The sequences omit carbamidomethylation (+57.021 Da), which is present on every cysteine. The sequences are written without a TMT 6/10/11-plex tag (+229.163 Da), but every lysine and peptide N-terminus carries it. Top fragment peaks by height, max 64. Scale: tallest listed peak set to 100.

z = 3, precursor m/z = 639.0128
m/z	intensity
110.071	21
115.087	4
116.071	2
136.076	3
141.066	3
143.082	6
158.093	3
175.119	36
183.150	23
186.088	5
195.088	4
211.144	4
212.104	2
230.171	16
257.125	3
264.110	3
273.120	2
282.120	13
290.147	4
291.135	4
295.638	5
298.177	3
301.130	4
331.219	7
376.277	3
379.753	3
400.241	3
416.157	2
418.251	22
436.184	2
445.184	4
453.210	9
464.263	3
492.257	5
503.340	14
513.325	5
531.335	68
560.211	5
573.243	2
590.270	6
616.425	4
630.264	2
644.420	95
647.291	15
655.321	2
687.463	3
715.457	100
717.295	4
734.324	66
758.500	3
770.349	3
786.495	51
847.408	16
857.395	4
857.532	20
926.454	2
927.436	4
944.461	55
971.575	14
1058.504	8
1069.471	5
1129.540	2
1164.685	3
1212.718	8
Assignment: TSILAAANPISGHYDR [99%]
PTMs: only the fixed ones
Chemical formula: C81[13C]4H136N23[15N]O26
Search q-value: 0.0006
Assignments: 715.457 b5; 644.420 b4; 531.335 b3; 734.324 y6; 944.461 y8; 786.495 b6; 175.119 y1; 183.150 int PI-CO; 418.251 b2; 110.071 imm(H); 857.532 b7; 847.408 y7; 230.171 intact tag; 647.291 y5; 503.340 a3; 971.575 b8; 282.120 int SGH; 453.210 y3; 1058.504 y9; 331.219 b1; 143.082 int AA; 590.270 y4; 513.325 b3-H2O; 492.257 int PISGH; 186.088 int AN; 295.638 y4++; 927.436 y8-NH3; 211.144 int PI; 301.130 int HY; 717.295 y6-NH3; 115.087 int AA-CO; 445.184 int SGHY; 195.088 int GH; 290.147 y2; 616.425 a4; 687.463 a5; 136.076 imm(Y); 158.093 y1-NH3; 400.241 b2-H2O; 264.110 int SGH-H2O; 257.125 int AAN; 298.177 int PIS; 758.500 a6; 1164.685 b10-NH3; 273.120 y2-NH3; 436.184 y3-NH3; 926.454 y8-H2O; 212.104 int NP; 573.243 y4-NH3; 1129.540 y10; 416.157 int HYD; 655.321 int PISGHY; 630.264 y5-NH3

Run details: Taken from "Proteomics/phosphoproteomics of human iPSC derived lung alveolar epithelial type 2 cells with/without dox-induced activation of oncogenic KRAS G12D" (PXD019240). Sample: Homo sapiens. Conditions of this sample: strain: iPSC line with NKX2-1 GFP and SFTPC tdTomato reporters; material: iPSC-derived alveolar epithelial type 2 cells; genotype: doxycycline-inducible KRAS G12D in AAVS1; extract: whole proteome; tmt mix: doxycycline vs vehicle. The proteins underwent trypsin digestion. Instrument for these spectra: Q Exactive HF-X. The software merged each recognised isotope cluster into one peak at charge 1.